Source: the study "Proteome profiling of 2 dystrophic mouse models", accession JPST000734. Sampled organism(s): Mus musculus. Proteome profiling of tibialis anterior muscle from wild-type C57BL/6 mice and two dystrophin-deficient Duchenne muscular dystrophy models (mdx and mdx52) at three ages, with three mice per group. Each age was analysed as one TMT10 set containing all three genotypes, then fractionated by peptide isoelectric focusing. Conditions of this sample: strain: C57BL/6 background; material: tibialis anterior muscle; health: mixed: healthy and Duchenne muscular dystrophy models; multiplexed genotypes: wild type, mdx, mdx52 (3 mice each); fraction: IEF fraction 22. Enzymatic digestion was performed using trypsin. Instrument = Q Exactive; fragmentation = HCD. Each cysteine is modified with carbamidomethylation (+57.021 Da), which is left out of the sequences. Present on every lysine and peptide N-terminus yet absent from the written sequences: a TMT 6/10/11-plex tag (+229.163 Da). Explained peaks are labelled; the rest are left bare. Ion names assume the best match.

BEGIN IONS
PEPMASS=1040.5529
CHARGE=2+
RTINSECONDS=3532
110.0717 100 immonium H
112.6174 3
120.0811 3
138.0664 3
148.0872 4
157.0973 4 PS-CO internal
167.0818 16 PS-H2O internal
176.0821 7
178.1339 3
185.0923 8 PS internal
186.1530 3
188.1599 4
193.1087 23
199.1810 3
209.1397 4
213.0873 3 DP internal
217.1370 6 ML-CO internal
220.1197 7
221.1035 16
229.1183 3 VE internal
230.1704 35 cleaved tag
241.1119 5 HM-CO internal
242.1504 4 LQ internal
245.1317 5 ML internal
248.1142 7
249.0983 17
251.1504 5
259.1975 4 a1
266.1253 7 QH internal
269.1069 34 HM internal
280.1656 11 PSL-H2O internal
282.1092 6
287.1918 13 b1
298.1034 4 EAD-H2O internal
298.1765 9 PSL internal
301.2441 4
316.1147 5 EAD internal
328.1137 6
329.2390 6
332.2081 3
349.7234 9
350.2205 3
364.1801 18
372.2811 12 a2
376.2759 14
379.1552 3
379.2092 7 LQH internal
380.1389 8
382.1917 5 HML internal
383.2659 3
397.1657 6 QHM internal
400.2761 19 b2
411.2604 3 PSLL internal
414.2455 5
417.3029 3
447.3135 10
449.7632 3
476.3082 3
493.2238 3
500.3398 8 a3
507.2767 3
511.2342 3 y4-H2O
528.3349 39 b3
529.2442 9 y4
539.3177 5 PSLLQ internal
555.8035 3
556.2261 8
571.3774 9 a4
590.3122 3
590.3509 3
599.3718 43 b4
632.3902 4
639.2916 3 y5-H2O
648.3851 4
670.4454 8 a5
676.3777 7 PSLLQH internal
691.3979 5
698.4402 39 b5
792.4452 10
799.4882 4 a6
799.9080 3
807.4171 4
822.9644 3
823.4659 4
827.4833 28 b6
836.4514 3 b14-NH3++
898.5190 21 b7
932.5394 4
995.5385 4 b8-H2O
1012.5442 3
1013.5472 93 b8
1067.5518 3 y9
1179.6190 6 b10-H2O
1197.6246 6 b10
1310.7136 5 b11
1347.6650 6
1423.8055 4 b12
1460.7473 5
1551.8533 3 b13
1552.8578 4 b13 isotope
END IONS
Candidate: GLQAVEADPSLLQHMLE [99%]
Modifications: only the fixed ones | Molecular formula: C88[13C]4H151N22[15N]O29S | Mass error: +1.9 ppm | Explained intensity: 70% | Cleavages seen: 12 of 16 | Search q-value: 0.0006 | Taxon: Mus musculus | Observed mass: 2079.091 Da | Residues the ladder does not order: P9-S10, H14-E17